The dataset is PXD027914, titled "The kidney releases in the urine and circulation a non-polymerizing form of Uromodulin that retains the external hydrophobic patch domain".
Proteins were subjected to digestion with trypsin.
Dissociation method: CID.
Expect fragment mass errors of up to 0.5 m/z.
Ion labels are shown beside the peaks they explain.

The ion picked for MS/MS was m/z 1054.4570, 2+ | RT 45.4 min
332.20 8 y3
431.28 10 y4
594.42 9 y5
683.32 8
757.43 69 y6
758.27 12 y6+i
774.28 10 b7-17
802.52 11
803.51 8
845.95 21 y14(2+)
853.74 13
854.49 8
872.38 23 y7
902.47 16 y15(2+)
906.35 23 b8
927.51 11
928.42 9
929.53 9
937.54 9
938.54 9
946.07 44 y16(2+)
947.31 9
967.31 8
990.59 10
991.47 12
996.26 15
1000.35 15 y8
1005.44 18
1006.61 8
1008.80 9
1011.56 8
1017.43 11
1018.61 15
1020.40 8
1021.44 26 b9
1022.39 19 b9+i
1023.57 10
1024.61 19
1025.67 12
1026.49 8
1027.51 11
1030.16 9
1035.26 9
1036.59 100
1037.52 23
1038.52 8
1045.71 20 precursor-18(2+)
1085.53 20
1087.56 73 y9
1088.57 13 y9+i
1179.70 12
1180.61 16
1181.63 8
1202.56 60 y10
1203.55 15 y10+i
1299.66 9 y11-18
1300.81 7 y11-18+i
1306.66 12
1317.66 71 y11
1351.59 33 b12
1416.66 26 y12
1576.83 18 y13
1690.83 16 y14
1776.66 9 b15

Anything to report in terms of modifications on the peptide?
Yes, the peptide carries carbamidomethylation on C2 and carbamidomethylation on C6.

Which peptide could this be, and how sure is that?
{"GC(+57.02)SLNC(+57.02)VDDSQDYYVGKK": "99%"}

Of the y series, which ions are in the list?
y3, y4, y5, y6, y7, y8, y9, y10, y11, y12, y13, y14, y15 and y16.

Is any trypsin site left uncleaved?
Missed after K17; count 1.